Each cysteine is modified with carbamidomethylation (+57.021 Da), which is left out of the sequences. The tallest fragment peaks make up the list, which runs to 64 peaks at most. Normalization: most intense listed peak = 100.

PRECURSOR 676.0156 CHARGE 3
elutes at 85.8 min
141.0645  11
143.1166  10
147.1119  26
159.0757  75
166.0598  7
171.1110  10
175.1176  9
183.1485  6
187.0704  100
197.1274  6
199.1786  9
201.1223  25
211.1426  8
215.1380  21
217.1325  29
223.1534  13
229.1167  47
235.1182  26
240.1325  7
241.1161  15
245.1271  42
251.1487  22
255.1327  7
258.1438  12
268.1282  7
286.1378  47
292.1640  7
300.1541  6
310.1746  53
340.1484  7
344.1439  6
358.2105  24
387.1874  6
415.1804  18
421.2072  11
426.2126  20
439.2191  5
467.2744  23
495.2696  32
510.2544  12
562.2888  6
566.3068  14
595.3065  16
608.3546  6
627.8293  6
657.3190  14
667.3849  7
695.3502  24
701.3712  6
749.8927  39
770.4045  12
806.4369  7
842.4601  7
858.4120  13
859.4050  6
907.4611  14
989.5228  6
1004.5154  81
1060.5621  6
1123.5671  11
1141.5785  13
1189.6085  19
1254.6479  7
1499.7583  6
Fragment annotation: AV-CO internal = 143.1166 | y1 = 147.1119 | a2 = 159.0757 | AV internal = 171.1110 | LP-CO internal = 183.1485 | b2 = 187.0704 | VE-CO internal = 201.1223 | LP internal = 211.1426 | PF-CO internal = 217.1325 | LH-CO internal = 223.1534 | VE internal = 229.1167 | HP internal = 235.1182 | PF internal = 245.1271 | LH internal = 251.1487 | a3 = 258.1438 | b3-H2O = 268.1282 | b3 = 286.1378 | y2-H2O = 292.1640 | AVE internal = 300.1541 | y2 = 310.1746 | LPF internal = 358.2105 | a4 = 387.1874 | b4 = 415.1804 | y3-H2O = 421.2072 | y3 = 439.2191 | PFLH internal = 495.2696 | y4 = 510.2544 | y9-H2O^2 = 562.2888 | PHLFA internal = 566.3068 | y10^2 = 627.8293 | y5 = 657.3190 | PHLFAE internal = 695.3502 | y11^2 = 701.3712 | y12^2 = 749.8927 | y6 = 770.4045 | y13^2 = 806.4369 | y7 = 907.4611 | y8 = 1004.5154 | y9-H2O = 1123.5671 | y9 = 1141.5785 | y10 = 1254.6479
Leading candidate: DAVELPFLHPHLFAEYK
Estimated confidence: 0.99
Modified residues: none; Monoisotopic mass: 2025.0360 Da; Precursor mass error: -5.4 ppm; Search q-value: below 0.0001; Observed mass: 2025.025 Da

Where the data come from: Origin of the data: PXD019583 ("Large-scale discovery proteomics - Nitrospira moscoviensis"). The origin of the sample is Nitrospira moscoviensis. Sample details: run type: fraction series; strain: M-1; genome: NZ_CP011801.1; material: cells; medium: NOB mineral salts medium with nitrite; setting: membrane bioreactor, steady state; extract: soluble protein fraction, high pH reversed-phase fractionated; fraction: high pH fraction 6. enzyme=trypsin. Spectra from Q Exactive.